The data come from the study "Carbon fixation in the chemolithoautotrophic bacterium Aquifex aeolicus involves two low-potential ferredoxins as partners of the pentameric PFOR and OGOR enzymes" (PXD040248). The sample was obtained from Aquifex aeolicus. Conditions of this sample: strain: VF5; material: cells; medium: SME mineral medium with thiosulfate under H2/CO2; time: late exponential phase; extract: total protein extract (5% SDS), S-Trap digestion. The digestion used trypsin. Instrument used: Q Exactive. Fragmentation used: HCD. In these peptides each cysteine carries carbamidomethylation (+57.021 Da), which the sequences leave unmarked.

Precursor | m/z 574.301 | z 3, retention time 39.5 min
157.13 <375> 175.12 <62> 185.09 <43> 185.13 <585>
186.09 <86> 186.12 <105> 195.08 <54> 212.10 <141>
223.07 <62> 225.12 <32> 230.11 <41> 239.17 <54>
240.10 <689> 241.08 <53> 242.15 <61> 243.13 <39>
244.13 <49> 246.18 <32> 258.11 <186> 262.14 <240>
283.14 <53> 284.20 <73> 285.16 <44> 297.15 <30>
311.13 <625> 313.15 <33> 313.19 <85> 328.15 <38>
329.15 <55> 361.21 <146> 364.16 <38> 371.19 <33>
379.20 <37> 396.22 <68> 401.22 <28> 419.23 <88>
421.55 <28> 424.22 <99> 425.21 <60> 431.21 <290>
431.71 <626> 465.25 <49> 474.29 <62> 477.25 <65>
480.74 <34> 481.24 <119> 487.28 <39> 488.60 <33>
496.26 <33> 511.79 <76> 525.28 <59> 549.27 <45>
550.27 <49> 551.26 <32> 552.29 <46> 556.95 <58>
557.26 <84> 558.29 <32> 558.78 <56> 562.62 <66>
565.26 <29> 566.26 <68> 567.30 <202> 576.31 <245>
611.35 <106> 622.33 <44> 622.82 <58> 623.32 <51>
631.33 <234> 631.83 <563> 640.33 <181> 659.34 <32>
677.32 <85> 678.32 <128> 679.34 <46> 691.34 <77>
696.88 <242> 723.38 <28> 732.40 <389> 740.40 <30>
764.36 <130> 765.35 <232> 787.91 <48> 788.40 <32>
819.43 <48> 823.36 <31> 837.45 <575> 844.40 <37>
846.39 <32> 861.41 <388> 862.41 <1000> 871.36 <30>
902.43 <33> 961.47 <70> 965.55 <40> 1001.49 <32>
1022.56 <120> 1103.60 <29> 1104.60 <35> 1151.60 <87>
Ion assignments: 262.14 y2, 361.21 y3, 474.29 y4, 611.35 y5, 837.45 y7, 419.23 y7(2+), 965.55 y8, 1022.56 y9, 511.79 y9(2+), 1151.60 y10, 576.31 y10(2+), 640.33 y11(2+), 696.88 y12(2+), 732.40 y13(2+), 488.60 y13(3+), 258.11 b2, 329.15 b3, 244.13 y2-H2O, 723.38 y6-NH3, 819.43 y7-H2O, 567.30 y10-H2O(2+), 631.33 y11-H2O(2+), 631.83 y11-NH3(2+), 787.91 y14-NH3(2+), 240.10 b2-H2O, 241.08 b2-NH3, 311.13 b3-H2O, 424.22 b4-H2O, 230.11 a2, 186.12 GK internal, 242.15 LQ internal, 313.19 QAL internal, 364.16 PEH internal, 371.19 LQE internal, 477.25 PEHI internal, 691.34 PEHIVD internal
Possible peptides: {"EQALQEGKPEHIVDK": "almost certain"}
Modifications: none | Calculated mass: 1719.8792 Da | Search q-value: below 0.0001 | Protein match: Elongation factor Ts (tsf, O66930) | Measured neutral mass: 1719.881 Da
Likely also present: AIVPSGASTGER (2+, m/z 572.80): 175.12 y1, 185.13 b2, 284.20 b3, 549.27 y5, 677.32 y7, 764.36 y8, 861.41 y9